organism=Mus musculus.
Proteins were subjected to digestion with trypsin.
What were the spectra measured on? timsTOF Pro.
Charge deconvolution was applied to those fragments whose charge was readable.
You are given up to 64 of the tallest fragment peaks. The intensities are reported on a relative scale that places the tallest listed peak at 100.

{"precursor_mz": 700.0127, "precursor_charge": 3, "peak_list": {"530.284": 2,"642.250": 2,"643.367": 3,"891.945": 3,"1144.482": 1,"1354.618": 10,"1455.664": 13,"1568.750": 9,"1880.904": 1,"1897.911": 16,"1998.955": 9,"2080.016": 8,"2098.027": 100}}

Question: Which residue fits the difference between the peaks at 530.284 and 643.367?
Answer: That is a gap of 113.083, so it matches leucine or isoleucine (L/I) (residue mass 113.084).

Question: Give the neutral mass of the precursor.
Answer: Take the m/z, subtract 1.00728, multiply what remains by 3, and you get 2097.016 Da.

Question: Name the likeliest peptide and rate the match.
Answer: VTDK[hydroxyisobutyryl]LTPIHDHIFC[Carbamidomethyl]C[Carbamidomethyl]R
Probability: 0.90

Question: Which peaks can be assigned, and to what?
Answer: y4 642.250; y8 1144.482; y10 1354.618; y11 1455.664; y12 1568.750; y13²⁺ 891.945; y14 1897.911; y15 1998.955; b4 530.284; b5 643.367; parent 2098.027